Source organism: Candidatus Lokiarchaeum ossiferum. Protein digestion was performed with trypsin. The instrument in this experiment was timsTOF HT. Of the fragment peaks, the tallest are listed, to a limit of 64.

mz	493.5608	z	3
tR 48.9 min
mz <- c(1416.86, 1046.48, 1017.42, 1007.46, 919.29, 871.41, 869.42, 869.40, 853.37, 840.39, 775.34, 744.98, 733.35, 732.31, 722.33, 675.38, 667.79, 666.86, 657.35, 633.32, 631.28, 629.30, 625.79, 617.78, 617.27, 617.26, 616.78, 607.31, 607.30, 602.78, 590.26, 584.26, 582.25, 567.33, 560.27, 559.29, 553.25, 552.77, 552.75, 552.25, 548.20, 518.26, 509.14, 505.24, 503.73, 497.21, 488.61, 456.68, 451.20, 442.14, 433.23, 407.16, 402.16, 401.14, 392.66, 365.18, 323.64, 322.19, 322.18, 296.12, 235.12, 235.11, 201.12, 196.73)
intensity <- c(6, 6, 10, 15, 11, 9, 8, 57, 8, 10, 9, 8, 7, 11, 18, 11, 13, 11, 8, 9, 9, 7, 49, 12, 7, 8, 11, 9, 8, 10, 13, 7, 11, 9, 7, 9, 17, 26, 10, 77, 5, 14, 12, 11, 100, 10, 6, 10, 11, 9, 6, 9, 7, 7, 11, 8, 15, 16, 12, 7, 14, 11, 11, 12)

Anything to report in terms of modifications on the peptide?
The answer is no.

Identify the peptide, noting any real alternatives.
DLFPHFDNGNFR
Match probability: 99%
Other candidates: none

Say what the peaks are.
322.19 y2 +FR, 607.30 y5 +NGN, 722.33 y6 +D, 869.40 y7 +F, 503.73 y8^2 +H, 552.25 y9^2 +P, 625.79 y10^2 +F, 590.26 y5-NH3, 616.78 y10-H2O^2, 617.27 y10-NH3^2, 201.12 a2, 235.12 internal-PH, 401.14 internal-DNGN, 497.21 internal-PHFD

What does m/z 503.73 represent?
Assignment for m/z 503.73: y8^2, i.e. the last 8 residues (HFDNGNFR), charge 2+.